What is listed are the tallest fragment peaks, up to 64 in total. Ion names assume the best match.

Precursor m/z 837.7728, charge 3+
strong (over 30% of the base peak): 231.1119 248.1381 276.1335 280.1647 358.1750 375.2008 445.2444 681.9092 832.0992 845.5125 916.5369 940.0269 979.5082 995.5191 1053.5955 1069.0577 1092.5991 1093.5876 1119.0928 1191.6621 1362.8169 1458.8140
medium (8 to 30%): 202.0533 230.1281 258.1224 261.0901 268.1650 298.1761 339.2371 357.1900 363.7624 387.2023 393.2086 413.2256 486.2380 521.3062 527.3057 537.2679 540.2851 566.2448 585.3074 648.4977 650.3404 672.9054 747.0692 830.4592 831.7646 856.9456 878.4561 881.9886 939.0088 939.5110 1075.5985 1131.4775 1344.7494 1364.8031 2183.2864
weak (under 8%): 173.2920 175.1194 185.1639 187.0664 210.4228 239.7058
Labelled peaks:
- 175.12: y1+
- 845.51: y7+
- 916.54: y8+
- 1053.60: y9+
- 527.31: y9++
- 1362.82: y12+
- 681.91: y12++
- 881.99: y16++
- 939.01: y17++
- 1069.06: y19++
- 276.13: b2+
- 375.20: b3+
- 672.91: y12-H2O++
- 258.12: b2-H2O+
- 357.19: b3-H2O+
- 358.18: b3-NH3+
- 1131.48: b10-H2O+
- 248.14: a2+
- 831.76: precursor-H2O+++
- 832.10: precursor-NH3+++
- 261.09: internal-ME
- 939.51: y17++ iso1
Ranking:
1. QFVMENSQNAPLVHATLETLLR (prob. 90%)
Modified residues: none; Formula: C110H179N31O34S; Theoretical neutral mass: 2510.2951 Da; Backbone bonds with an ion: 9 of 21; Protein match: Exportin-1 (XPO1, O14980)

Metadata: Origin (species): Homo sapiens. Sample details: strain: K562; treatment: none (nuclear proteome); extract: nuclear extract, FASP digest; method: label-free, SAX fractionation; fraction: SAX pH 4. Spectra were acquired by HCD fragmentation.